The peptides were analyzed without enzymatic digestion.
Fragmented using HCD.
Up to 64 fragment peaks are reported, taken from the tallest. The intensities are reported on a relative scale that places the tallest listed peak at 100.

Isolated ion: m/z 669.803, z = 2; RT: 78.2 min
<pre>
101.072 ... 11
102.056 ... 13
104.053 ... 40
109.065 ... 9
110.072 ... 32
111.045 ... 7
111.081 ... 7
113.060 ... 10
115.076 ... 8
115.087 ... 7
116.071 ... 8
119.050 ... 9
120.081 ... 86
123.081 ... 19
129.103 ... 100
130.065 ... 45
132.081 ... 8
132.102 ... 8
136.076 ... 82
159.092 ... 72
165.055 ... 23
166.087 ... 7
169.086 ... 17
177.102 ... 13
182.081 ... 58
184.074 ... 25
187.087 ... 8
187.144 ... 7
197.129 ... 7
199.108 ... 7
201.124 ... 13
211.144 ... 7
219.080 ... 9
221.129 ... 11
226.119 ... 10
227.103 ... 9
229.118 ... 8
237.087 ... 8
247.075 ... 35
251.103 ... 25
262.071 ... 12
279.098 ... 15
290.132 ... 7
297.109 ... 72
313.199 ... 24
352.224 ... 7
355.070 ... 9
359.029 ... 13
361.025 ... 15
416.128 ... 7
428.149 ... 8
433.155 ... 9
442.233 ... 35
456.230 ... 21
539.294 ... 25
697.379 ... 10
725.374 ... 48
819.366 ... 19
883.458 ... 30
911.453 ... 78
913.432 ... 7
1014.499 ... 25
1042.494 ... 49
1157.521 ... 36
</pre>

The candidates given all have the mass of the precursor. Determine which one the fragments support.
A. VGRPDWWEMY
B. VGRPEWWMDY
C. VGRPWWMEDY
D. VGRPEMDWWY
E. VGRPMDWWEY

Choose B, VGRPEWWMDY. The b and y ion matches total 3 for A, 10 for B, 6 for C, 4 for D and 3 for E.

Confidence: 0.99
Peak assignments: {"y1": 182.081, "y2": 297.109, "y3": 428.149, "b3": 313.199, "b5": 539.294, "b6": 725.374, "b7": 911.453, "b7++": 456.230, "b8": 1042.494, "b9": 1157.521, "y2-H2O": 279.098, "a2": 129.103, "a6": 697.379, "a7": 883.458, "a8": 1014.499, "internal PE-CO": 199.108, "internal MD-CO": 219.080, "internal PE": 227.103, "internal MD": 247.075, "internal WMD": 433.155, "immonium E": 102.056, "immonium M": 104.053, "immonium Y": 136.076, "immonium W": 159.092}